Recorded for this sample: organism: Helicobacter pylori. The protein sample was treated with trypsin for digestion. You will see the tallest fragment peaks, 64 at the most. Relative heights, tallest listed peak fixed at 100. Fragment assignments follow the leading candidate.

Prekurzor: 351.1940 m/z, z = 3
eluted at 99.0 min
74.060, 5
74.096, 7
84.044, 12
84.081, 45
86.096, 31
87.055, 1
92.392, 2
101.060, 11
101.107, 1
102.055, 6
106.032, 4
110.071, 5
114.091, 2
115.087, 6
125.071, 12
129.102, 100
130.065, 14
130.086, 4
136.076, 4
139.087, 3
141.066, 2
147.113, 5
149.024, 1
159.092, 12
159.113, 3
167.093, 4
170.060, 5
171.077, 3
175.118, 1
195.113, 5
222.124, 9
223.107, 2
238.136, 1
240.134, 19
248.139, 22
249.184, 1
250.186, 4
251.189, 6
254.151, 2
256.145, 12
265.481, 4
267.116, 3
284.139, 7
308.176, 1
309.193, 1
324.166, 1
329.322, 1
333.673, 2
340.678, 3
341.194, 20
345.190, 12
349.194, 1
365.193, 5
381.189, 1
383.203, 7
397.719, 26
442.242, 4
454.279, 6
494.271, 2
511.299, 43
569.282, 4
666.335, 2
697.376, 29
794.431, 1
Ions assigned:
- y1²⁺, 74.060
- imm. E-H2O, 84.044
- imm. K-NH3, 84.081
- imm. L/I, 86.096
- imm. K, 101.107
- a1, 102.055
- imm. H, 110.071
- y1-H2O, 129.102
- y1-NH3, 130.086
- y1, 147.113
- imm. W, 159.092
- b2-H2O, 240.134
- y6³⁺, 265.481
- y2-NH3, 324.166
- y5-NH3²⁺, 340.678
- y2, 341.194
- parent-H2O³⁺, 345.190
- y5²⁺, 349.194
- GIH(+57.02) internal, 365.193
- y6²⁺, 397.719
- y3, 454.279
- y4-NH3, 494.271
- y4, 511.299
- y5, 697.376
- y6, 794.431
What it could be: {"EKPWGIH(+57.02)K": "probable"}
Mods: carbamidomethylation on H7 | Molecular formula: C49H74N14O12 | Calculated mass: 1050.5611 Da | Precursor error: -0.8 ppm | Cleavages seen: 6 of 7 | Stretches of unproven order: E1-K2